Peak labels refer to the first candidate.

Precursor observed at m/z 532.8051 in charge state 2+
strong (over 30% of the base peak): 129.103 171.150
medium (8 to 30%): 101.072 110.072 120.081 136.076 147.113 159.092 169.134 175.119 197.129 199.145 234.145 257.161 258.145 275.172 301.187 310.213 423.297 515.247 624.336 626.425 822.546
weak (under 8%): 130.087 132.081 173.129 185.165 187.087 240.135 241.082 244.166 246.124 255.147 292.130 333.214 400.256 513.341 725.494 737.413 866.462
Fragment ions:
129.103	y1-H2O
171.150	a2
136.076	immonium Y
147.113	y1
199.145	b2
234.145	y2
624.336	y6
130.087	y1-NH3
737.413	y7
333.214	y3
292.130	internal AGY
866.462	y8
Proposed peptide: VVELAGYVSK
Reliability: 0.99
Mods: none
Theoretical neutral mass: 1063.5914 Da
Protein: DNA topoisomerase 2 (NCU06338, V5IMJ3)
Position in protein: 915-924
Protein's organism: Neurospora crassa
Stretches of unproven order: A5-Y7

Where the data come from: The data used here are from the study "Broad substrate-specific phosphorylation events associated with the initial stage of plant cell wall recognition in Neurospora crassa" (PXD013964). Derived from Neurospora crassa. The protease used was trypsin. Acquired on Q Exactive.